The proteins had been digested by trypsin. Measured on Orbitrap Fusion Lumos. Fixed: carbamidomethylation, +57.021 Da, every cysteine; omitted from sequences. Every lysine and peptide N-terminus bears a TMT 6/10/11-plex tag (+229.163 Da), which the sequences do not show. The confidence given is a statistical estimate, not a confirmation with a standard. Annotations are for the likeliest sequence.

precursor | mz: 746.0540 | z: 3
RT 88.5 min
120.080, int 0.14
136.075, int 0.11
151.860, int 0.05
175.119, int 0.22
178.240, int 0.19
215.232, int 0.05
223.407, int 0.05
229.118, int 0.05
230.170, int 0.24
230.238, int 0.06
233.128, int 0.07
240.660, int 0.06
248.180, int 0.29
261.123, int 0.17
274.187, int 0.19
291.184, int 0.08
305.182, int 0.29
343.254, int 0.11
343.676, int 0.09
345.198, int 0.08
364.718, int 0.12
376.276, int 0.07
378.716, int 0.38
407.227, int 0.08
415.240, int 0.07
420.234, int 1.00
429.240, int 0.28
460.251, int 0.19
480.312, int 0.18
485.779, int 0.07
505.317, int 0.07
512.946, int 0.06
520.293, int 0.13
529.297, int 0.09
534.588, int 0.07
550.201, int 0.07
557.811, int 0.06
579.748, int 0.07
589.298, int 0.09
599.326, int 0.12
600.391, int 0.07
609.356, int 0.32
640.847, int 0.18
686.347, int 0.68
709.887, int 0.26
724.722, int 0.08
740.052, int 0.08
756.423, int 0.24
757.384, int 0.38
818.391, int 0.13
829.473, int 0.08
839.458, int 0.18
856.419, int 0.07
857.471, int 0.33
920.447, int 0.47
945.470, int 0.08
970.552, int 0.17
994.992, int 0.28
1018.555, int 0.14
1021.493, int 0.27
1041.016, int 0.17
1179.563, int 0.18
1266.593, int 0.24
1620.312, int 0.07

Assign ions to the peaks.
175.119 y1 +R, 274.187 y2 +V, 460.251 y4 +GE, 589.298 y5 +E, 686.347 y6 +P, 343.676 y6²⁺, 757.384 y7 +A, 920.447 y8 +Y, 1021.493 y9 +T, 1179.563 y11 +GT, 1266.593 y12 +S, 343.254 b1 +L, 480.312 b2 +H, 240.660 b2²⁺, 609.356 b3 +E, 305.182 b3²⁺, 756.423 b4 +F, 378.716 b4²⁺, 857.471 b5 +T, 429.240 b5²⁺, 970.552 b6 +I, 485.779 b6²⁺, 529.297 b7²⁺ +S, 557.811 b8²⁺ +G, 839.458 b5-H2O, 420.234 b5-H2O²⁺, 520.293 b7-H2O²⁺, 599.326 b9-H2O²⁺, 829.473 a5, 740.052 prec-H2O³⁺, 229.118 int EV, 120.080 imm F, 136.075 imm Y, 230.170 tag ion

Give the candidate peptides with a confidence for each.
1) LHEFTISGTTYAPEGEVR (prob. 99%)

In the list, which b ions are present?
b1, b2, b3, b4, b5, b6, b7 and b8.

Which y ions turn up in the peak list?
y1, y2, y4, y5, y6, y7, y8, y9, y11 and y12.